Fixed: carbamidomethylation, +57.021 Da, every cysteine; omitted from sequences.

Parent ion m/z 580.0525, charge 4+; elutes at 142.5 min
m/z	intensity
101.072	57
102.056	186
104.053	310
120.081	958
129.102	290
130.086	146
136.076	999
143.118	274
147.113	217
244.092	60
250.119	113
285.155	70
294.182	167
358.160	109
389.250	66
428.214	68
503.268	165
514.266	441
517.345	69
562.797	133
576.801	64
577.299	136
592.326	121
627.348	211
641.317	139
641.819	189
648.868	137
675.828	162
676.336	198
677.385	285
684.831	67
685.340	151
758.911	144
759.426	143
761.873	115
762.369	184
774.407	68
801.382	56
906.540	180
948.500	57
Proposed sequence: IAQDLEMYGINYFEIKNKK - 99%
Theoretical neutral mass: 2316.1824 Da | Error: -0.7 ppm | Explained intensity: 59% | Protein: Ezrin (EZR, P15311)
Fragment ions:
101.072	57	Q immonium
102.056	186	E immonium
104.053	310	M immonium
120.081	958	F immonium
129.102	290	y1-18
130.086	146	y1-17
136.076	999	Y immonium
143.118	274	?
147.113	217	y1
244.092	60	internal QD
250.119	113	?
285.155	70	internal GIN
294.182	167	?
358.160	109	internal DLE
389.250	66	y3
428.214	68	b4
503.268	165	?
514.266	441	?
517.345	69	y4
562.797	133	?
576.801	64	?
577.299	136	?
592.326	121	y9^2
627.348	211	?
641.317	139	?
641.819	189	?
648.868	137	y10^2
675.828	162	?
676.336	198	?
677.385	285	y11^2
684.831	67	?
685.340	151	?
758.911	144	y12^2
759.426	143	?
761.873	115	?
762.369	184	?
774.407	68	?
801.382	56	b7
906.540	180	y7
948.500	57	?

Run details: Sample source (organism): Homo sapiens. Cytoplasmic protein fraction of PBMCs, tryptic digest, shotgun LC-MS/MS on a Q Exactive. Recorded for this sample: material: peripheral blood mononuclear cells; treatment: inflammatory stimulation plus dexamethasone; extract: cytoplasmic proteins. Digestion protease: trypsin. The peptide ions were fragmented by HCD.